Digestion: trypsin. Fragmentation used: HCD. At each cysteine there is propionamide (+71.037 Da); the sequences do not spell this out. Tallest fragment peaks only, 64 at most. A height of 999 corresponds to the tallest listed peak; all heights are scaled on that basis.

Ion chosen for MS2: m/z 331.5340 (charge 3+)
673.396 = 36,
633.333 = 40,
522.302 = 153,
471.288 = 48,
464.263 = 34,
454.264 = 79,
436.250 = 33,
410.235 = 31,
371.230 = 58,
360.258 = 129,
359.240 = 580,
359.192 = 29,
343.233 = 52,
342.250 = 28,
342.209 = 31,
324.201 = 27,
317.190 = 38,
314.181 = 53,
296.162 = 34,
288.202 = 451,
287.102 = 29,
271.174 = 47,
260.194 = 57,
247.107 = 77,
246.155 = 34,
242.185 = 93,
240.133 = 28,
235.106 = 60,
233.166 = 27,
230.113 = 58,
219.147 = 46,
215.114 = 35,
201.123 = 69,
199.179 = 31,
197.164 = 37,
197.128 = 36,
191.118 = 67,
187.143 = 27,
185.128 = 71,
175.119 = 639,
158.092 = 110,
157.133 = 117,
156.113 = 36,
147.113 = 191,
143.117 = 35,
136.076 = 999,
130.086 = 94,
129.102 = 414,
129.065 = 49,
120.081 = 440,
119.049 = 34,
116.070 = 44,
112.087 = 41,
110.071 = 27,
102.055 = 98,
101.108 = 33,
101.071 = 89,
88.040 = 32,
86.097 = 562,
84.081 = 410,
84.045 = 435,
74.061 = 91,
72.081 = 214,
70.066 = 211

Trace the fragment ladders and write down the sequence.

The neutral mass is 991.580 Da for the 3+ precursor at m/z 331.5340.

y ions read from the C-terminal end; the starting point is water plus a proton (19.018):
y1 175.119: +156.101 = R
y2 288.202: +113.083 = L/I
y3 359.240: +71.038 = A
y4 522.302: +163.062 = Y
Subtracting the last y ion from MH+: 470.29 = residues left unassigned

The b ions, taken from the N-terminus, build up from a proton (1.007):
b2 242.185: +241.178 = maybe K + L/I; order not shown
b3 343.233: +101.048 = T
b4 471.288: +128.055 = Q

These steps get as far as <241.178>TQYALR, leaving the gaps open. Leu and Ile weigh the same, so both are written L.

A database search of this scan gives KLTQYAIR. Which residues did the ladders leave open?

Gap 241.178 -> KL (241.179)
The whole peptide comes to 991.581 Da, against 991.580 measured.

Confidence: 99%
Interpreted peaks:
  74.061 immonium T
  84.045 immonium Q-NH3
  84.081 immonium K-NH3
  86.097 immonium L/I
  101.071 immonium Q
  101.108 a1
  112.087 immonium R-NH3
  136.076 immonium Y
  157.133 internal-AI-CO
  158.092 y1-NH3
  175.119 y1
  185.128 internal-AI
  230.113 internal-TQ
  235.106 internal-YA
  242.185 b2
  271.174 y2-NH3
  288.202 y2
  342.209 y3-NH3
  343.233 b3
  359.240 y3
  454.264 b4-NH3
  471.288 b4
  522.302 y4
  633.333 y5-NH3